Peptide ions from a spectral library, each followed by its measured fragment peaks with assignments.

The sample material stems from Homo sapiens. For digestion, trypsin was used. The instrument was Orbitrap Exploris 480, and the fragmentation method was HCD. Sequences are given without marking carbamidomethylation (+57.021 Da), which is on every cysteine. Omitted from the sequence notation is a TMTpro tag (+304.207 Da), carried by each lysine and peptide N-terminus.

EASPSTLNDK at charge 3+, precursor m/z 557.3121
110.071 20
112.087 4
116.071 3
120.081 3
136.076 14
139.086 5
157.097 4 int. SP-CO
158.092 3
167.081 14 int. SP-H2O
169.133 3
171.076 3
173.149 4
175.119 15
185.092 4 int. SP
187.144 13 int. TL-CO
194.647 3
209.653 3
215.139 3 int. TL
230.170 24
246.156 9
248.193 3
250.118 13
268.129 9
276.216 3
287.661 4
296.667 3
305.214 27 tag ion
322.190 5
322.241 3
323.225 5
323.672 4
347.719 5
379.704 3
388.288 15
406.262 4 a1
418.298 3
420.241 5
434.256 27 b1
451.319 38 y1
461.304 3
477.298 4 a2
491.279 5 y6++
505.294 34 b2
548.336 3 y2-H2O
562.314 3
564.331 13 a3
566.346 27 y2
574.315 28 b3-H2O
576.331 3
591.323 6
592.326 100 b3
620.319 3
663.363 14 y3-NH3
680.389 34 y3
691.356 3
748.420 5 a5
758.400 25 b5-H2O
776.405 10 b5
793.471 3 y4
841.437 3
849.464 5 a6
859.447 20 b6-H2O
877.456 10 b6
941.425 3
Assignment confidence: 0.99

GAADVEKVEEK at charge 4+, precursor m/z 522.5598
110.071 100
112.087 7
119.049 4
120.081 12
136.062 3
136.076 34
158.092 8
173.150 7
175.119 28
184.097 6
194.648 5
201.123 5
229.118 4
230.170 60
248.194 9
274.187 4
288.203 4
293.194 4
296.172 4
304.161 4
305.214 62 tag ion
314.150 4
322.241 4
323.225 25
348.258 4
362.236 6 b1
376.251 4
388.288 39
390.303 5
392.248 4
392.739 4
406.262 6
418.299 17
419.258 3
420.240 8
433.273 8 b2
434.257 7
445.517 4
445.768 5
451.320 74 y1
461.304 7
482.827 11
491.278 13
495.289 7
504.310 7 b3
506.544 4
562.353 15 y2-H2O
564.404 8
580.362 16 y2
590.346 11
619.337 45 b4
623.016 6
628.293 4
630.358 6
640.379 8 b7++
646.410 7
647.367 5
647.413 10
659.367 4
677.382 5
705.457 4
709.405 9 y3
718.405 8 b5
767.415 4
Assignment confidence: 0.99

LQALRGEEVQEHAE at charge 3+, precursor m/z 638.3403
110.071 100 immonium H
115.087 2
116.071 2
120.081 7
136.062 2
136.076 3
148.060 4 y1
158.092 3
175.119 9
181.108 4 int. HA-CO
209.103 9 int. HA
219.097 2 y2
221.103 6
230.170 8
239.114 2 int. EH-CO
240.098 2 int. QE-H2O
249.098 4 int. EH-H2O
258.109 2 int. QE
267.109 5 int. EH
305.215 6 tag ion
320.135 2
322.188 5
338.147 2 y3-H2O
348.256 2
356.156 8 y3
390.304 2 a1
418.298 5 b1
434.256 2
451.320 4
536.826 4 b7++
546.357 3 b2
562.316 2
565.643 2
565.978 3
587.349 6
601.347 25 b8++
617.395 4 b3
650.881 13 b9++
659.394 4
700.913 5
714.910 20 b10++
757.431 2
765.434 13
779.432 20 b11++
842.406 3
954.475 2
1046.567 2
1101.500 3
1102.506 4
1117.527 4
1118.530 19
1119.533 19
1201.687 2 b8
1244.692 2
1245.698 3
1271.692 2
1272.680 3
1273.692 4
1372.737 3
1373.741 5
1374.743 6
1400.731 3
1401.732 6
1402.739 7
Assignment confidence: 0.99

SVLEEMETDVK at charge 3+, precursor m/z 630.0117
110.071 19
120.081 15
136.076 12
158.092 4
167.081 9
171.076 5
175.119 13
185.092 6
187.108 6
195.076 9
200.103 5
213.087 10 int. ET-H2O
217.082 11 int. TD
230.170 23
231.097 5 int. ET
233.095 10 int. EM-CO
241.082 7 int. EE-H2O
243.080 6 int. EM-H2O
243.134 7 int. LE
259.092 13 int. EE
261.090 16 int. EM
286.151 5
302.703 4
303.177 13
305.214 15 tag ion
316.208 6
367.224 6
376.251 12
388.287 5
392.246 24 b1
418.298 8
451.319 100 y1
463.320 9 a2
473.305 6 b2-H2O
475.320 4
489.335 20
491.314 57 b2
550.388 42 y2
552.615 19
559.369 7
560.372 47
563.260 15
568.294 6
576.403 5 a3
585.637 5
585.971 6
604.398 64 b3
617.989 4
622.388 8
640.378 4
665.415 20 y3
678.287 9
705.446 7 a4
733.441 65 b4
759.467 10
766.462 16 y4
807.329 19
828.417 8
834.489 9 a5
862.483 81 b5
873.510 9
906.397 28
993.523 8 b6
1019.484 6
Assignment confidence: 0.99

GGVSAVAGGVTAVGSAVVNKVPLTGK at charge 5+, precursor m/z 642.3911
110.071 9
120.081 11
136.076 5
143.118 6 int. AV-CO
171.113 5 int. AV
173.092 6 int. TA
175.119 6
183.149 18 int. PL-CO
198.087 5
201.123 5 int. VT
211.144 9 int. PL
214.119 5 int. VN
230.170 11
240.134 5
257.161 5
294.177 18
297.156 10
305.214 18 tag ion
315.166 10 int. GVSA
329.696 32
338.701 13
368.193 11
386.203 9
388.235 25
388.288 24
401.262 5 y5-H2O++
410.267 7 y5++
419.257 10 b2
423.754 15
451.320 14 y1
452.265 10
480.773 13
508.342 26 y2
518.326 15 b3
547.353 18 int. NK
548.303 7
571.827 7
580.833 6
587.348 29 b4-H2O
605.358 27 b4
607.345 7
609.389 38 y3
618.426 5
646.422 25 int. VNK
647.407 7
648.400 8 a5
658.384 14 b5-H2O
676.395 100 b5
691.359 9
717.495 6
722.472 7 y4
732.457 5
732.972 8 y8++
745.490 18 int. VVNK
762.397 11
775.463 25 b6
782.508 8 y9++
819.526 84 y5
846.500 13 b7
885.460 5
918.596 5 y6
960.552 9 b9
1059.650 9
1095.599 12
Assignment confidence: 0.99